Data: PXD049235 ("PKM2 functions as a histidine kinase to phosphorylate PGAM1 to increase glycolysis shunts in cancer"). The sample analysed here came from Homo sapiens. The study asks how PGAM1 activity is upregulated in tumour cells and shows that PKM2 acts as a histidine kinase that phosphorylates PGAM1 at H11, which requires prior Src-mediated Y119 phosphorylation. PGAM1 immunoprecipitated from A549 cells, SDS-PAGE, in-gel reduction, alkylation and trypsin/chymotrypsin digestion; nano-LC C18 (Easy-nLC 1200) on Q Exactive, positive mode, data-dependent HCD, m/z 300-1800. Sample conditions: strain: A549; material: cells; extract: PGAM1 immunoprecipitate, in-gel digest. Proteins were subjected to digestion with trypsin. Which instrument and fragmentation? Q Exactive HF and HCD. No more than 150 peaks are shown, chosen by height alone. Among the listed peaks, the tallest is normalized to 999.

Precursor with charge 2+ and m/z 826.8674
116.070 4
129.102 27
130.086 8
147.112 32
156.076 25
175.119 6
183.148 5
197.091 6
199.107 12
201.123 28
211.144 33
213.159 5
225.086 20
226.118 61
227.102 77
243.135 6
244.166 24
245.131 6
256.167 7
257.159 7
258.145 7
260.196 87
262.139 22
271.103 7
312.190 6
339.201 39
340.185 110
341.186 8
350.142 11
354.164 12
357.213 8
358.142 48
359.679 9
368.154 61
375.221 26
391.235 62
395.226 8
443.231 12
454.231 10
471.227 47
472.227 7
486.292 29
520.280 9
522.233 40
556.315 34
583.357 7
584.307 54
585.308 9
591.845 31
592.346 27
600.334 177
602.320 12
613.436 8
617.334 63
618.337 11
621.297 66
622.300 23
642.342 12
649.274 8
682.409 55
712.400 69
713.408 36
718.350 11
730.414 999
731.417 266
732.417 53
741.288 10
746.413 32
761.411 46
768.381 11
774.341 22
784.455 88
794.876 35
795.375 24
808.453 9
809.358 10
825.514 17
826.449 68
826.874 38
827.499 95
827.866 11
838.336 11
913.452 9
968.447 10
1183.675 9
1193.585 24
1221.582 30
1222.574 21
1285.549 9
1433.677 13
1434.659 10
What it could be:
- RSYDVPPPPM[Oxidation]EPDH, probability 75%
Neutral mass: 1651.720 Da
Annotated peaks:
156.08 y1
271.10 y2
368.15 y3
741.29 y6
838.34 y7
522.23 b4
621.30 b5
718.35 b6
350.14 y3-H2O
774.34 y7-CH4SO
968.45 y9-CH4SO
1221.58 b11-CH4SO
794.88 precursor-CH4SO^2+
826.87 precursor^2+
622.30 b5 13C
795.38 precursor-CH4SO^2+ 13C